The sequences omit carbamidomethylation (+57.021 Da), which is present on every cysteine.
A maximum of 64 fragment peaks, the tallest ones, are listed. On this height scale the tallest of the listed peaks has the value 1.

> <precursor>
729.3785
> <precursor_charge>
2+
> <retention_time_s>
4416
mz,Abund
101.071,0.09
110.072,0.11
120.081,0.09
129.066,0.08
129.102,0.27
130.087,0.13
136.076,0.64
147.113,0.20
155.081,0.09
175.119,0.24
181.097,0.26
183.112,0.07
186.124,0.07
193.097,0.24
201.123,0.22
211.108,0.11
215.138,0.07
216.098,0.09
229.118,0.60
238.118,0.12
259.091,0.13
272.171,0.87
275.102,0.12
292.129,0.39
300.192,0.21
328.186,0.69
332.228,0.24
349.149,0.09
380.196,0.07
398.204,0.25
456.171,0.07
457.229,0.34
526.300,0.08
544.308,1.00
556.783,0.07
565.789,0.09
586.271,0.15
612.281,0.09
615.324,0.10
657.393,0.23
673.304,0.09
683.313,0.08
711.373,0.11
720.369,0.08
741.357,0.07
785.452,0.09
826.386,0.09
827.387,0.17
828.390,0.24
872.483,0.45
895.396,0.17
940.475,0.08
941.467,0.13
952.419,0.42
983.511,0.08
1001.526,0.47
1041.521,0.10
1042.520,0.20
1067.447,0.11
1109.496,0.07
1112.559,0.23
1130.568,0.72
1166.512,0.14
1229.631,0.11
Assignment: (+27.99)-SLVEESQLPDGKK (85%); or S(+27.99)LVEESQLPDGKK (5%)
Mods: formylation on the N-terminus; Chemical formula: C62H104N16O24; Calculated monoisotopic mass: 1456.7409 Da; Precursor mass error: +1.0 ppm; Cleavages seen: 9 of 12; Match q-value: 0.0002; Species: Mus musculus; Order not shown by the fragments: S1-L2, P9-D10, G11-K12
Peak assignments under the best match:
101.071	imm(Q)
129.102	y1-H2O
130.087	y1-NH3
147.113	y1
186.124	int(GK)
201.123	a2
211.108	b2-H2O
216.098	int(SQ)
229.118	b2
259.091	int(EE)
300.192	a3
328.186	b3
332.228	y3
398.204	int(PDGK)
457.229	b4
526.300	y5-H2O
544.308	y5
556.783	y10-H2O^2
565.789	y10^2
586.271	b5
615.324	y11^2
657.393	y6
673.304	b6
720.369	p-H2O^2
785.452	y7
872.483	y8
983.511	y9-H2O
1001.526	y9
1109.496	b10-NH3
1112.559	y10-H2O
1130.568	y10
1166.512	b11-NH3
1229.631	y11

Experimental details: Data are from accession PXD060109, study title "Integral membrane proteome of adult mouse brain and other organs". The biological source of the sample is Mus musculus. Cleaved with trypsin.